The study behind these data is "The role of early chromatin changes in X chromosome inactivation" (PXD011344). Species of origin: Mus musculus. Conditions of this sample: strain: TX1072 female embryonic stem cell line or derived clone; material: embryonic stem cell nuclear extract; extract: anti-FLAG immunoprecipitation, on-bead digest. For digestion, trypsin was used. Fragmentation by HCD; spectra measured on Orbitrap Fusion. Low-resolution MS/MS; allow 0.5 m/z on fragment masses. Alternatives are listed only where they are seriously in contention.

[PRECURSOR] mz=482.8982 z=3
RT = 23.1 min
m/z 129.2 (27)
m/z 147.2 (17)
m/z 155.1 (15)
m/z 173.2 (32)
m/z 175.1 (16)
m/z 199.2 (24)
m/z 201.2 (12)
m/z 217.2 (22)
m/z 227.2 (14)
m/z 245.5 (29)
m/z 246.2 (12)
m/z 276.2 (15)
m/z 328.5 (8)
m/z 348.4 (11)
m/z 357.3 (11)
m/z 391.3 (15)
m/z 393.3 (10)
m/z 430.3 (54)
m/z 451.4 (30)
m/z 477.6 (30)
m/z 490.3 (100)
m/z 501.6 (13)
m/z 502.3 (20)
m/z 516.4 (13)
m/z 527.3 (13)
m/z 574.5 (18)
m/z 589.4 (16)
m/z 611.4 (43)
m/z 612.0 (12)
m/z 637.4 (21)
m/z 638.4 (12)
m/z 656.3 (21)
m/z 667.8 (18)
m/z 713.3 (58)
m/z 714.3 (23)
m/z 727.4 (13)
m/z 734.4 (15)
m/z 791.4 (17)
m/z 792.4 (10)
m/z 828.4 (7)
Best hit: SRADPEGPFPMSR
How sure: almost certain, 99%
Modifications: none
Molecular formula: C61H95N19O20S
Share of listed intensity explained: 43%
Cleavages seen: 8 of 12
Source protein: Microtubule cross-linking factor 1 (Mtcl1, Q3UHU5)
Protein positions: 1519-1531
Neutral mass: 1445.673 Da
Matched peaks: 175.1 = y1, 348.4 = b7-H2O 2+, 357.3 = b7 2+, 393.3 = y3, 430.3 = b4, 490.3 = y4, 527.3 = b5, 637.4 = y5, 656.3 = b6, 713.3 = b7, 714.3 = b7 M+1, 734.4 = y6, 791.4 = y7